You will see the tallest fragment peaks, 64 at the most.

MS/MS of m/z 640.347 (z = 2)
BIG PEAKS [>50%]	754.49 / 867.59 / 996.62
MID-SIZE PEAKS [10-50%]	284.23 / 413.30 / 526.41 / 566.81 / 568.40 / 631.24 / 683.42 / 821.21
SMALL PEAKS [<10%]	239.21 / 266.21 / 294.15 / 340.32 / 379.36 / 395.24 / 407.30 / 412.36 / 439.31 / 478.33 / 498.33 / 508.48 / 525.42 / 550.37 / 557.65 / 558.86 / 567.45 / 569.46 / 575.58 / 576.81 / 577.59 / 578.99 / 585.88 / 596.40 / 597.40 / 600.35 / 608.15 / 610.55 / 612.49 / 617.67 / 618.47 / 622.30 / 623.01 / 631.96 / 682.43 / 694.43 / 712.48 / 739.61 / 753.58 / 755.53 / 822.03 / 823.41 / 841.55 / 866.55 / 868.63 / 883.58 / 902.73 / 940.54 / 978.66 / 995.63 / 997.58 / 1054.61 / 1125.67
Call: FK(+8)EIADEVNAK(+8) (prob. 99%)
Mods: a heavy SILAC label on K2 and a heavy SILAC label on K11
Molecular formula: C44[13C]12H90N10[15N]4O19
Intensity explained: 78%
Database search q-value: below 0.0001
Protein: Serine hydroxymethyltransferase (glyA, A6QIV7)
Position in protein: 183-193
Species: Staphylococcus aureus
Precursor neutral mass: 1278.679 Da
Assigned peaks:
- 266.21: b2-H2O+
- 284.23: b2+
- 340.32: y3+
- 395.24: b3-H2O+
- 413.30: b3+
- 439.31: y4+
- 498.33: a4+
- 526.41: b4+
- 566.81: y10++
- 568.40: y5+
- 597.40: b5+
- 631.24: precursor-H2O++
- 683.42: y6+
- 694.43: b6-H2O+
- 712.48: b6+
- 754.49: y7+
- 755.53: y7+ iso1
- 823.41: b7-H2O+
- 841.55: b7+
- 867.59: y8+
- 868.63: y8+ iso1
- 940.54: b8+
- 978.66: y9-H2O+
- 996.62: y9+
- 997.58: y9+ iso1
- 1054.61: b9+
- 1125.67: b10+

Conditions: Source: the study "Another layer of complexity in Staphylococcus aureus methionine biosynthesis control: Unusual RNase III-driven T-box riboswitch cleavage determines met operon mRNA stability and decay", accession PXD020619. The sample was taken from Staphylococcus aureus subsp. aureus str. Newman. Protease: trypsin. MS/MS fragmentation: CID. Low-resolution MS/MS; allow 0.5 m/z on fragment masses.